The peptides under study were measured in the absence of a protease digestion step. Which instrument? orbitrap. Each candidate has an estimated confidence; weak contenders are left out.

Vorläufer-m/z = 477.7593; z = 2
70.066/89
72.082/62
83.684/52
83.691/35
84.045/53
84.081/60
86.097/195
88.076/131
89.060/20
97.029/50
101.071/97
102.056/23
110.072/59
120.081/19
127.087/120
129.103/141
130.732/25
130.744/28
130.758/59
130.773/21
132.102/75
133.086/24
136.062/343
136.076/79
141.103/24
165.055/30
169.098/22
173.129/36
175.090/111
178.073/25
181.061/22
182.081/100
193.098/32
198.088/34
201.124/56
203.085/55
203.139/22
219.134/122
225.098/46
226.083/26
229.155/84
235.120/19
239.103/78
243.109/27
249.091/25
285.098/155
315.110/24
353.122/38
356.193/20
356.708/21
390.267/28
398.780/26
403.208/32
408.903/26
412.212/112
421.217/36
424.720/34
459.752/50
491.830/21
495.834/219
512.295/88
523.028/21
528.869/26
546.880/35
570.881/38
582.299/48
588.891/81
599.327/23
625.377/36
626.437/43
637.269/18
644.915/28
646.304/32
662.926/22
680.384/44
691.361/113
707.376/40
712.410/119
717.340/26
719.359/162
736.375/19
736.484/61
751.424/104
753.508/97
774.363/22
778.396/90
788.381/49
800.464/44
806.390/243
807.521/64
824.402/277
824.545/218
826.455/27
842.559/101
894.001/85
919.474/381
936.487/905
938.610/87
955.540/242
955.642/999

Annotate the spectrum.
  132.10 y1
  219.13 y2
  356.19 y3
  512.30 y4
  625.38 y5
  712.41 y6
  356.71 y6++
  826.46 y7
  243.11 b2
  599.33 b5
  412.21 b7++
  201.12 y2-H2O
  225.10 b2-H2O
  226.08 b2-NH3
  582.30 b5-NH3
  719.36 b6-NH3
  806.39 b7-NH3
  403.21 b7-H2O++
  101.07 a1
  84.05 Q-NH3 immonium
  86.10 L/I immonium
  110.07 H immonium

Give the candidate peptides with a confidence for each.
QNSIRHSL 99%

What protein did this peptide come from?
Hepatocyte nuclear factor 3-alpha (FOXA1, P55317), residues 215 to 222; it is shared, with other genes numbering 2.

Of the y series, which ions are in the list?
y1, y2, y3, y4, y5, y6 and y7.